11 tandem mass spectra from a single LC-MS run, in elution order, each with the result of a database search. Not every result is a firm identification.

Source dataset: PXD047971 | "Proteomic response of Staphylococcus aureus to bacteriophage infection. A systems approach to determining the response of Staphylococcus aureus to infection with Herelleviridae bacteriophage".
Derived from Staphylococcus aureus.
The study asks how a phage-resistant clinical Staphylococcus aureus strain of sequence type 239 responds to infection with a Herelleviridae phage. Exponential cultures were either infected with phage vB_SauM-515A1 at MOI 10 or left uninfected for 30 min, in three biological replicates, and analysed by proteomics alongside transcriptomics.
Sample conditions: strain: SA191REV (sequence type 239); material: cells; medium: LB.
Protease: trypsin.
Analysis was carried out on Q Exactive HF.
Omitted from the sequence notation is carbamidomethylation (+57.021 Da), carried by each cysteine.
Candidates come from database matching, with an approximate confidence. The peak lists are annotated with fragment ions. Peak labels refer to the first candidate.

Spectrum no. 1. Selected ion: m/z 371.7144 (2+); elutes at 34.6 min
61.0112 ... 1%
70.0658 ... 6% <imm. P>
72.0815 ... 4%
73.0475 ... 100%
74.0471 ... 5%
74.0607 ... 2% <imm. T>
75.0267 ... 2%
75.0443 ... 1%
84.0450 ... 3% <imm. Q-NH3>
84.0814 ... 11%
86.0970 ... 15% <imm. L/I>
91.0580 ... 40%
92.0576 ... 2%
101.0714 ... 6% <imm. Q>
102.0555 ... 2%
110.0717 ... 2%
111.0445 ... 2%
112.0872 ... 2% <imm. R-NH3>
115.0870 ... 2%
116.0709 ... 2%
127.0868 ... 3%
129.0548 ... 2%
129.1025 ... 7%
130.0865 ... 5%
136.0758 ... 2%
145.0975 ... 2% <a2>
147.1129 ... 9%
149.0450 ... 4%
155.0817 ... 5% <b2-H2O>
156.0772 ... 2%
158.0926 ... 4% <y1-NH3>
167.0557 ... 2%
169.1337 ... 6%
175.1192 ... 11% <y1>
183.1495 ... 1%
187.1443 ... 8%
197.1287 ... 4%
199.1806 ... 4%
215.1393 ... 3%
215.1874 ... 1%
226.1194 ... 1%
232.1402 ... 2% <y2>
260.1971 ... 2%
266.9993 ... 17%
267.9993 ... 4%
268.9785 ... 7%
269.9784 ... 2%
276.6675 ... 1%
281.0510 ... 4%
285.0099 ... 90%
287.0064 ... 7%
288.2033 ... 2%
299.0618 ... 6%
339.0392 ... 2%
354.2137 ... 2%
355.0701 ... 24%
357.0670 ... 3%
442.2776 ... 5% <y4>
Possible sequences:
1. ATQPLGR - 0.35

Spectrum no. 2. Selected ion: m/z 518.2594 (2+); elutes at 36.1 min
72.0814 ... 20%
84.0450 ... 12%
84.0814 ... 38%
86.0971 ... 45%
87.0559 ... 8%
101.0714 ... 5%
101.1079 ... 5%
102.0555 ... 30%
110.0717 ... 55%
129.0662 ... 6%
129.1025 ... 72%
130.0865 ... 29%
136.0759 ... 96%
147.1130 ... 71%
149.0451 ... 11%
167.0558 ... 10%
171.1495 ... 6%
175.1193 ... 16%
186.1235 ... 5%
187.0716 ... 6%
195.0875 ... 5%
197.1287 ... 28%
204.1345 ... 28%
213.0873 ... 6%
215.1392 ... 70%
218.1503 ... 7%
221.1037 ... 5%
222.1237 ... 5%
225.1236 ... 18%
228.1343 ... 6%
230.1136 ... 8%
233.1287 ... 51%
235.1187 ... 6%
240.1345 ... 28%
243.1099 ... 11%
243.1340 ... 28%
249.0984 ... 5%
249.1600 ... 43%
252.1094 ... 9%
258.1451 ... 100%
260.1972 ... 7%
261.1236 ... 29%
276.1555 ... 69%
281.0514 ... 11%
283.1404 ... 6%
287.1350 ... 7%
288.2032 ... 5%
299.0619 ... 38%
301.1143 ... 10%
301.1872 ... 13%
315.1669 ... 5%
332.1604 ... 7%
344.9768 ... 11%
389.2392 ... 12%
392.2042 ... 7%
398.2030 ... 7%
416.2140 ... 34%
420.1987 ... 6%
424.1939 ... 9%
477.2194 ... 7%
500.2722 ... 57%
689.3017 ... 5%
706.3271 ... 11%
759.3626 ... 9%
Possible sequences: no peptide assigned

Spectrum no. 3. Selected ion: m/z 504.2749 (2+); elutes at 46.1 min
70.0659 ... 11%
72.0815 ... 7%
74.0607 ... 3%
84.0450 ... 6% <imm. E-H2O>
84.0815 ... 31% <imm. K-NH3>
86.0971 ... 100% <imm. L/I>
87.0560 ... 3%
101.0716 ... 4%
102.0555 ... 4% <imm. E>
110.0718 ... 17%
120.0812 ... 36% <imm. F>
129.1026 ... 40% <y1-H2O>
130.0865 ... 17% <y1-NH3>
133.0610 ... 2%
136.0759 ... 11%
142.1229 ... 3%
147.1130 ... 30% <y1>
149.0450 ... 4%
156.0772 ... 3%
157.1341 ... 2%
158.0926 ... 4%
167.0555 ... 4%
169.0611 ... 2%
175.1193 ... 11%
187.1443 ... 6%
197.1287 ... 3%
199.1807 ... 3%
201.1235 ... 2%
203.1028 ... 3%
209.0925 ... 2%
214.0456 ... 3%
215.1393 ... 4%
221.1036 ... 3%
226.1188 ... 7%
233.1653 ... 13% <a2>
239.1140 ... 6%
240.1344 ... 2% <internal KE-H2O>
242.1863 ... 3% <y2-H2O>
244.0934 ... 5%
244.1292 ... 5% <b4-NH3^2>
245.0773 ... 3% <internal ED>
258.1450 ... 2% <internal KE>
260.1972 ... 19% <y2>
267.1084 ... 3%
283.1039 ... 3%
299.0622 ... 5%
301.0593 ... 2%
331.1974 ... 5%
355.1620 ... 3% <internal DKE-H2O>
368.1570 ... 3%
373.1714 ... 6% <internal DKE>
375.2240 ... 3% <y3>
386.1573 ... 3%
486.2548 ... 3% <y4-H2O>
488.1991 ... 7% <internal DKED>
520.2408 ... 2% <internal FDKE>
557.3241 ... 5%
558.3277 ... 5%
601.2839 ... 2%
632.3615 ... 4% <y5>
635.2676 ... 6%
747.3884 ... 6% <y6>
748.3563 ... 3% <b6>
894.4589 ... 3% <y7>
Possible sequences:
1. IFDKEDIK - 0.95

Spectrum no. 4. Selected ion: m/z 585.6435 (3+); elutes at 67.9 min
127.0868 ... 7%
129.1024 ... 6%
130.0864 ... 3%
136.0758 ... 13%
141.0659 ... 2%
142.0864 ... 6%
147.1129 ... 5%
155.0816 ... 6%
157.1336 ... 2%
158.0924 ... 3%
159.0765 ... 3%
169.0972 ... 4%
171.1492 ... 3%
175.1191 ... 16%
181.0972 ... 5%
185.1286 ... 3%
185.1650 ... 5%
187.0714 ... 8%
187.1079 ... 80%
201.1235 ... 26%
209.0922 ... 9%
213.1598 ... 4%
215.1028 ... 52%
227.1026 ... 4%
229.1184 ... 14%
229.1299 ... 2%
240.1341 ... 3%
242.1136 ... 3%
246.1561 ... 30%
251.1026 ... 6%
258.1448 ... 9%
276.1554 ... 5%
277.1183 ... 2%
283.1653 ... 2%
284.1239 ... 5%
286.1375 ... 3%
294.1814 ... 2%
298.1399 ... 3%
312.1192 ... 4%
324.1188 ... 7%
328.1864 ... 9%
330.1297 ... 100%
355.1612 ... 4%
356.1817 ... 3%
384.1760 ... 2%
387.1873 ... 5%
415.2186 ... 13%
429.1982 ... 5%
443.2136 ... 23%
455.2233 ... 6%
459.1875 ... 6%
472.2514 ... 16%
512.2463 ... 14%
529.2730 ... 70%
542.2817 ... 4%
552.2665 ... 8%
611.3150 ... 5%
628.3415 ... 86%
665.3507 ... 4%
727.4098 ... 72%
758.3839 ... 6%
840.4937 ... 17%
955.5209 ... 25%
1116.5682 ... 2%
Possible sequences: no peptide assigned
Part of the spectrum fits: DVDIVVGPEAR [z=2] - y1 175.12, b2 215.10, y2 246.16, b3 330.13, b4 443.21, y4 472.25, y5 529.27, b5 542.28, y6 628.34, y7 727.41, y8 840.49, y9 955.52

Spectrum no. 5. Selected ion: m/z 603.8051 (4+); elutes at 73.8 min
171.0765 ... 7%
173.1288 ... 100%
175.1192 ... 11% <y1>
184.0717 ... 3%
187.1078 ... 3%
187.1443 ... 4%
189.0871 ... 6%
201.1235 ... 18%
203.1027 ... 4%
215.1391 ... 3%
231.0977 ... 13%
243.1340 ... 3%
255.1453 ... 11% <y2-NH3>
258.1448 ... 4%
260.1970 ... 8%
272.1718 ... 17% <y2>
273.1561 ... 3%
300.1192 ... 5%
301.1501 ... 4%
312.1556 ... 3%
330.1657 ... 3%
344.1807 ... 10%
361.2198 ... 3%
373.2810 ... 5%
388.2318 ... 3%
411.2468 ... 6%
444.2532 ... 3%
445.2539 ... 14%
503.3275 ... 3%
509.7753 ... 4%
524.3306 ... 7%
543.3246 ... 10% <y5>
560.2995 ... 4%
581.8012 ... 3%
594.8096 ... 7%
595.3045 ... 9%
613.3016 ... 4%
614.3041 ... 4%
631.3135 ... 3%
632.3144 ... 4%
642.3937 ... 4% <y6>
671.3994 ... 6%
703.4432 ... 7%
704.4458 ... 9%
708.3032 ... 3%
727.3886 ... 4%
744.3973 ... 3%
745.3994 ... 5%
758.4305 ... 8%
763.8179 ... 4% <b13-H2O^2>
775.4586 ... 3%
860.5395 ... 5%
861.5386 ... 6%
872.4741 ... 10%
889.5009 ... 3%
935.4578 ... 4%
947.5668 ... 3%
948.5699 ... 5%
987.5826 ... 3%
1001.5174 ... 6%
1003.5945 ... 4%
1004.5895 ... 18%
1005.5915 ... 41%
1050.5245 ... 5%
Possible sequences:
1. EAAAQHYDYTEHQLLVSAIPR - 0.55

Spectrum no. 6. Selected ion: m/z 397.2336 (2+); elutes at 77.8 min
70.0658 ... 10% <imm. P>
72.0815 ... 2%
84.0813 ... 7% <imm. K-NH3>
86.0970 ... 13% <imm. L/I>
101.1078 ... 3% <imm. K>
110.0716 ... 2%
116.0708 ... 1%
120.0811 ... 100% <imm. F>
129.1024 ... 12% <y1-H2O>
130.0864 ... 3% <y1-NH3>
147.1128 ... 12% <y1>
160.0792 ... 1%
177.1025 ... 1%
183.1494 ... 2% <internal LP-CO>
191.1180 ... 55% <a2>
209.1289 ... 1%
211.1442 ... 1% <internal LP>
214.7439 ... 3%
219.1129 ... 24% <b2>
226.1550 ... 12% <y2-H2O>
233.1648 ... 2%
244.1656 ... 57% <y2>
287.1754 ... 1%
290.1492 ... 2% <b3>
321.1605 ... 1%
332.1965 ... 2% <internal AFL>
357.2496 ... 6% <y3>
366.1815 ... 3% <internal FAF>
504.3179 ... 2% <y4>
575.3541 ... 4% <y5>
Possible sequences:
1. AFAFLPK - 0.90

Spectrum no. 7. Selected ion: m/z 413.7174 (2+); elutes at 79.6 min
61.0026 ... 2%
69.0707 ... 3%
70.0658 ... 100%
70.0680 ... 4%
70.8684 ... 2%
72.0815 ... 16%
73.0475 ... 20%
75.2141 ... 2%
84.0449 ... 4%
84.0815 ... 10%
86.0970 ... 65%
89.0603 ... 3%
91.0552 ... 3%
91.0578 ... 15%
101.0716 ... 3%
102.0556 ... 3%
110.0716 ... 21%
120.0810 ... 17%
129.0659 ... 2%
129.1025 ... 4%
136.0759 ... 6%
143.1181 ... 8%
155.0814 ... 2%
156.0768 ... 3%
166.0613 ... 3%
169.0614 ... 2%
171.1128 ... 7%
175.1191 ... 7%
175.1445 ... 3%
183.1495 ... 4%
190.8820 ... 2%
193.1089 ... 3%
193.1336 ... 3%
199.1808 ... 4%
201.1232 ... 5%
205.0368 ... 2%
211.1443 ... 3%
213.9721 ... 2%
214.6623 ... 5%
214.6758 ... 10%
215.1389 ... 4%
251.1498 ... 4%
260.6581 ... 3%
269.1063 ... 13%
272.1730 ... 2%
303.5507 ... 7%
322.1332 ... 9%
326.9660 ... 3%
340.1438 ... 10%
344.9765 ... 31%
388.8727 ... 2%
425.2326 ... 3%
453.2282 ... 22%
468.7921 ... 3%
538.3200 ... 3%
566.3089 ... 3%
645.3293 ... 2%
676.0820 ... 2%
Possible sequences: no confident match

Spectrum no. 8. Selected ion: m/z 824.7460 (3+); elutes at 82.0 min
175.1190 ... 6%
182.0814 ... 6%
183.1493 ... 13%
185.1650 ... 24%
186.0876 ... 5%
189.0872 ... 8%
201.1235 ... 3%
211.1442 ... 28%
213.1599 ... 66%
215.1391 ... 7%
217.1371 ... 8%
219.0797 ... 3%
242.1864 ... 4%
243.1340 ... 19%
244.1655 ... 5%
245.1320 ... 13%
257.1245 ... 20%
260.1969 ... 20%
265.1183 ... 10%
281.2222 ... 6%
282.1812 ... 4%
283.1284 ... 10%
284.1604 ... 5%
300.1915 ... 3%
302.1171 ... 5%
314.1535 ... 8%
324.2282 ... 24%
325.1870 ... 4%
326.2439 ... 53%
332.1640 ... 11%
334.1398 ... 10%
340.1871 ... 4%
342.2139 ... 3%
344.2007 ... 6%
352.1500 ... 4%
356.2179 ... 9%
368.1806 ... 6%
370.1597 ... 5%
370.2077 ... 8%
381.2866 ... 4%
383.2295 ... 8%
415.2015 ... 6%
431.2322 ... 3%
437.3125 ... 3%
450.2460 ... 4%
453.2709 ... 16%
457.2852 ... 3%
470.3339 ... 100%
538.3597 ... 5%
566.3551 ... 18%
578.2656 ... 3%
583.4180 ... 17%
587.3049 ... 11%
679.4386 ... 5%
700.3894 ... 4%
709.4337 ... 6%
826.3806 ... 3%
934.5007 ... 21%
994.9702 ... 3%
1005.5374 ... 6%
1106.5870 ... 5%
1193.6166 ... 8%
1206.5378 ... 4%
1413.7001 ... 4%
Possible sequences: unidentified

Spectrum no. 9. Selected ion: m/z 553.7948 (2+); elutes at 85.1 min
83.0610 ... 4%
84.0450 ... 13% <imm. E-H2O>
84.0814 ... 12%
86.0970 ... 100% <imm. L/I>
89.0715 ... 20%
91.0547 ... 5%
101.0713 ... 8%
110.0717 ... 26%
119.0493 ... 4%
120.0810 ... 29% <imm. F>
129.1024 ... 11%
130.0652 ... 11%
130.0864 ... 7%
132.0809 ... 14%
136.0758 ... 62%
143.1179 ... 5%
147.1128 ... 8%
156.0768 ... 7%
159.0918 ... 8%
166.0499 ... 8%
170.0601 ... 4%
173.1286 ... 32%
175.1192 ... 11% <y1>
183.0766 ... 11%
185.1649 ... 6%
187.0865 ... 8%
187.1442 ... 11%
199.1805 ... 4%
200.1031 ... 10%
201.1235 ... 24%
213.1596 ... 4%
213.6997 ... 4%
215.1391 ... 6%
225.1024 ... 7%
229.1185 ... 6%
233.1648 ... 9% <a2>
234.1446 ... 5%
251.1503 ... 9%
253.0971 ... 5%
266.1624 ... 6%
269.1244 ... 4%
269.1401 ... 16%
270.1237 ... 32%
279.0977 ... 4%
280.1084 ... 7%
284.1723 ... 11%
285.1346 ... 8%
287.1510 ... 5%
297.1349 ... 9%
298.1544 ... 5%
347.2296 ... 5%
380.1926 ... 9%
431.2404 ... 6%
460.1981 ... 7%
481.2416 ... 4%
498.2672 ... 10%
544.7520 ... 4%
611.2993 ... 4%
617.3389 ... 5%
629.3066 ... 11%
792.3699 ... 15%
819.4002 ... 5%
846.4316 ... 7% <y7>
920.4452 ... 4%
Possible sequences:
1. LFSLNDLER - 0.30
Further peaks fit a co-eluting peptide: AQSILDITSDSVFHK [z=3] - y1 147.11, b2 200.10, y2 284.17, y3 431.24, y5 617.34, y7 819.40, y8 920.45

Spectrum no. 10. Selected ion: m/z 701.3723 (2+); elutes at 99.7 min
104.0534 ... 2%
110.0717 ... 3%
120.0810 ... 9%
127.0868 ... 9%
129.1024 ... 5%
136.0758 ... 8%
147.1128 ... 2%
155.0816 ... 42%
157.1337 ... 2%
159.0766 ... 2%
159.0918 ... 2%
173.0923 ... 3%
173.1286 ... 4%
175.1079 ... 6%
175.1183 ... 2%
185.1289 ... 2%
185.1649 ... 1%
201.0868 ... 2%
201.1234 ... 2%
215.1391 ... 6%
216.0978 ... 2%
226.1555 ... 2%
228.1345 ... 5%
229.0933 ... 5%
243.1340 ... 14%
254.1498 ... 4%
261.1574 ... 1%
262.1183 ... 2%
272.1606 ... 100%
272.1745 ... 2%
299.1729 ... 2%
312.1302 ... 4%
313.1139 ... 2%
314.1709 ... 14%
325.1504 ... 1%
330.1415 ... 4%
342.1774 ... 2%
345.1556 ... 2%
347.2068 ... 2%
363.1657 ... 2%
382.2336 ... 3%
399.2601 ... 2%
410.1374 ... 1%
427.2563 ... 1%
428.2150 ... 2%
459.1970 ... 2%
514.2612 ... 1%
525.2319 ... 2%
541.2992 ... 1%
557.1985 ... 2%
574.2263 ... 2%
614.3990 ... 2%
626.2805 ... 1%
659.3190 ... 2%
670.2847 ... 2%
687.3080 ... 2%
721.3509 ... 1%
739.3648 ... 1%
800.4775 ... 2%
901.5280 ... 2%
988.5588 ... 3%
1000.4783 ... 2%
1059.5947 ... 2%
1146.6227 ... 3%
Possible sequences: no confident match

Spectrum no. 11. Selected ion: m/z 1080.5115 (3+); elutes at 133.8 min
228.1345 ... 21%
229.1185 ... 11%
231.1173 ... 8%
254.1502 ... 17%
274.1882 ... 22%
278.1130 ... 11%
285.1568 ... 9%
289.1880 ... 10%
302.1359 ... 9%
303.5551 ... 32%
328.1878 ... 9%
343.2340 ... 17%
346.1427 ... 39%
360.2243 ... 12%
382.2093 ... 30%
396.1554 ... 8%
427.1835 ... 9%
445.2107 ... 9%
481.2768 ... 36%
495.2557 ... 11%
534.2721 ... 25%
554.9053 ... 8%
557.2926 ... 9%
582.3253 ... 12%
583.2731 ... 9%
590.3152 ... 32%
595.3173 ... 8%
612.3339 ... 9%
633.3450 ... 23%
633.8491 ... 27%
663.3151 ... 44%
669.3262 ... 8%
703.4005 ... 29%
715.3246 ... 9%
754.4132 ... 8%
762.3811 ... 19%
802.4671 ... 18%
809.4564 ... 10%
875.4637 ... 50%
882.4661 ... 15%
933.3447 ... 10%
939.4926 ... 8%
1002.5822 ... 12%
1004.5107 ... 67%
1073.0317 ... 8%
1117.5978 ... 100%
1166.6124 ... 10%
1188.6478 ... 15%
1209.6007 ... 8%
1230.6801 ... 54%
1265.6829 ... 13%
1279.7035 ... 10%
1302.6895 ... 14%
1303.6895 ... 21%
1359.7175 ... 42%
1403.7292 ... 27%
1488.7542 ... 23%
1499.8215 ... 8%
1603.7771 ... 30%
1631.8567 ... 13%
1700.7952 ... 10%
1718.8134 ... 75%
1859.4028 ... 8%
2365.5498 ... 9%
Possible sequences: unassigned
Part of the spectrum fits: NIPGVQVTTAQGLNVLDITNADSLVITEAAAK [z=3] - b2 228.13, y3 289.19, y4 360.22, b4 382.21, b5 481.28, y6 590.32, y7 703.40, y8 802.47, b8 809.46, y10 1002.58, b12 1166.61, y12 1188.65, b13 1279.70, y13 1302.69, y14 1403.73, y16 1631.86